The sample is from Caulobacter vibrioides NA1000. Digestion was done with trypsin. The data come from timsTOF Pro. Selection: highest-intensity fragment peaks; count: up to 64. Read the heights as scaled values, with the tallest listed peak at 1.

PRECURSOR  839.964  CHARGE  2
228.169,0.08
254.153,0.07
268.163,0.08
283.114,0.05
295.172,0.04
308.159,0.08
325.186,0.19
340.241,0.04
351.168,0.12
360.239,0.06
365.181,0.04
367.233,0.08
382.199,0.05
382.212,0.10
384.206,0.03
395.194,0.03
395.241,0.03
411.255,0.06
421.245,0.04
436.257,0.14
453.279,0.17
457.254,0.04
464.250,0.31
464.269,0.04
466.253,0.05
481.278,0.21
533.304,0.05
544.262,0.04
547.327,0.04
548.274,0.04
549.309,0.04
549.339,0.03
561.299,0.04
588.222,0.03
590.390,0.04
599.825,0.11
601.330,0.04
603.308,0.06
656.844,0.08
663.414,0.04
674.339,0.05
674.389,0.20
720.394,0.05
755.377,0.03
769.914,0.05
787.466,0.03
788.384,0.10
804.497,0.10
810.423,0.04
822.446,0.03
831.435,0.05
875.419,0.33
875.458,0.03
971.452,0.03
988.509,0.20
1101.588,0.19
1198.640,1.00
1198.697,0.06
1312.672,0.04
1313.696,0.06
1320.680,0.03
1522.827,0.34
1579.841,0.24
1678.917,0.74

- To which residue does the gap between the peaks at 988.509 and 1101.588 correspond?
  The match is leucine or isoleucine (L/I): gap 113.079, residue mass 113.084.

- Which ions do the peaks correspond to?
  y5 603.308, y6 674.339, y7 788.384, y8 875.419, y9 988.509, y10 1101.588, y11 1198.640, y11(2+) 599.825, y12 1312.672, y12(2+) 656.844, y14 1522.827, y15 1579.841, b3 254.153, b4 367.233, b5 481.278, b8 804.497, b13 1320.680, b5-NH3 464.250, b6-NH3 561.299, b7-NH3 674.389, b8-NH3 787.466, a5 453.279, precursor-NH3(2+) 831.435, precursor 1678.917, internal GPL 268.163, internal PLN 325.186

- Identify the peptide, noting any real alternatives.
  VGPLNPILSNAEDALR, probability 99%

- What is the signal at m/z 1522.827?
  That peak, m/z 1522.827, is y14: the last 14 residues (PLNPILSNAEDALR), charge 1+.

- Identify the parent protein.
  Methyltransferase (CCNA_03610, A0A0H3CDJ7), residues 228 to 243.

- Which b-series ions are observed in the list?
  b3, b4, b5, b8 and b13.

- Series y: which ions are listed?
  y5, y6, y7, y8, y9, y10, y11, y12, y14 and y15.